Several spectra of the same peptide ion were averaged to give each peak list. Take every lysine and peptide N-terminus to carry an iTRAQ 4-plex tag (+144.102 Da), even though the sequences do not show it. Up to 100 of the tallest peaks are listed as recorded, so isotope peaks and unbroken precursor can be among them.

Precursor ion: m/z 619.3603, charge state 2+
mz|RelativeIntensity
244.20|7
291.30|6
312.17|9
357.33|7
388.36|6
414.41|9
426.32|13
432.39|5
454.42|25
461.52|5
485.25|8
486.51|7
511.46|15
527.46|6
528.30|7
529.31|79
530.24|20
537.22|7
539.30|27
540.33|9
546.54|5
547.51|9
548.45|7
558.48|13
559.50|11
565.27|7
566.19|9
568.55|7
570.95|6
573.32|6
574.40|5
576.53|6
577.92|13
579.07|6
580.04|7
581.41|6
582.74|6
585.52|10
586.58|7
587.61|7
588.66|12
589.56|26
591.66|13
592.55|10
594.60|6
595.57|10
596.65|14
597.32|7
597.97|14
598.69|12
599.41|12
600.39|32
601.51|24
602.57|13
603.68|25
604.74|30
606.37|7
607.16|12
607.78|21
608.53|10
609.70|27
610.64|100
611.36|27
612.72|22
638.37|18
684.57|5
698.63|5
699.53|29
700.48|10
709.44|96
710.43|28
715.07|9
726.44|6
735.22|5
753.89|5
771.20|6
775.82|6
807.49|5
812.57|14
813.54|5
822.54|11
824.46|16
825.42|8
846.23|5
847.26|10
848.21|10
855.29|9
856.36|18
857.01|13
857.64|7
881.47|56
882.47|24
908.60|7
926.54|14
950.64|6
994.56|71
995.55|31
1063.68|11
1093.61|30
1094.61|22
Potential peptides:
* VLGDAVLNHR: high
Molecular formula: C51[13C]3H92N17[15N]O15
Bonds covered: 9 of 9
Taxon: Arabidopsis thaliana
Residues whose order the peaks leave open: none
Peak assignments:
- parent-H2O++, 610.64
- y6, 709.44
- b4, 529.31
- y9, 994.56
- y8, 881.47
- b5, 600.39
- y9 13C, 995.55
- b6, 699.53
- y6 13C, 710.43
- y4, 539.30
- y8 13C, 882.47
- b4 13C, 530.24
- y5, 638.37
- y7, 824.46
- b8, 926.54
- b7, 812.57
- y3, 426.32
- b9, 1063.68
- b6 13C, 700.48
- y4 13C, 540.33
- y2, 312.17
- b3, 414.41
- y7 13C, 825.42
- b1, 244.20
- b8-H2O, 908.60
- b2, 357.33
- b7 13C, 813.54
- y7-NH3, 807.49

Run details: The biological source of the sample is Arabidopsis thaliana. Fragmentation | CID. Fragment masses are of low resolution, good to about 0.5 m/z.